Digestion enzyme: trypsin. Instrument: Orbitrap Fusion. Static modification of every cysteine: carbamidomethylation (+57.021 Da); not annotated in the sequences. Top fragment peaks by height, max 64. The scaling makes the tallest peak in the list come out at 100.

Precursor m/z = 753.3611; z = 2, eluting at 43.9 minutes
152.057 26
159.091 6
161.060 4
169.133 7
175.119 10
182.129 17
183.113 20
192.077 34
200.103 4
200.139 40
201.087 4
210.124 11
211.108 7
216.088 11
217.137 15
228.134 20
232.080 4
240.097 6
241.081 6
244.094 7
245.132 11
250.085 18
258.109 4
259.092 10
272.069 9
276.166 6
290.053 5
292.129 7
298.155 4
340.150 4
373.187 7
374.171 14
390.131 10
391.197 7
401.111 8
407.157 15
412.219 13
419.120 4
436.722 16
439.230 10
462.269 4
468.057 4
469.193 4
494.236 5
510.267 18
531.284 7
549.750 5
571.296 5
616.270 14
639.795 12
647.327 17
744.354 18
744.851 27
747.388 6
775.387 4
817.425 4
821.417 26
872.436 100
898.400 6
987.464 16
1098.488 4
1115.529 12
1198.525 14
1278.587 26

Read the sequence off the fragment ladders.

The neutral mass is 1504.708 Da for the 2+ precursor at m/z 753.3611.

The y-ion series, read from the C-terminus, with a start of 19.018 (water plus a proton):
y1 175.119: +156.101 = R
y2 276.166: +101.047 = T
y3 439.230: +163.064 = Y
y4 510.267: +71.037 = A
y5 647.327: +137.060 = H
y6 775.387: +128.060 = Q
y7 872.436: +97.049 = P
y8 987.464: +115.028 = D
y9 1115.529: +128.065 = Q
y10 1278.587: +163.058 = Y
How far from the last y ion to MH+? 227.13 = perhaps A + R, or L/I + N, or Q + V (order unknown)

b series, N-terminal residue first, counted from a proton (1.007):
b2 228.134: +227.127 = perhaps A + R, or L/I + N, or Q + V (order unknown)
b3 391.197: +163.063 = Y

What the steps support is [gap 227.127]YQDPQHAYTR; they leave the rest open.

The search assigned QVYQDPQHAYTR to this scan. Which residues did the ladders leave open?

QV accounts for the 227.127 gap (calc. 227.127).
The whole peptide comes to 1504.706 Da, against 1504.708 measured.

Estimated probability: 99%
Peak identities: y1 = 175.119, a2 = 200.139, b2-H2O = 210.124, b2-NH3 = 211.108, b2 = 228.134, internal QD = 244.094, y2 = 276.166, internal YQ = 292.129, b3-H2O = 373.187, b3-NH3 = 374.171, b3 = 391.197, internal YQD = 407.157, y7^2 = 436.722, y3 = 439.230, y8^2 = 494.236, y4 = 510.267, y9-NH3^2 = 549.750, b5-H2O = 616.270, y10^2 = 639.795, y5 = 647.327, precursor-H2O^2 = 744.354, precursor-NH3^2 = 744.851, y6 = 775.387, y7 = 872.436, y8 = 987.464, y9-NH3 = 1098.488, y9 = 1115.529, y10 = 1278.587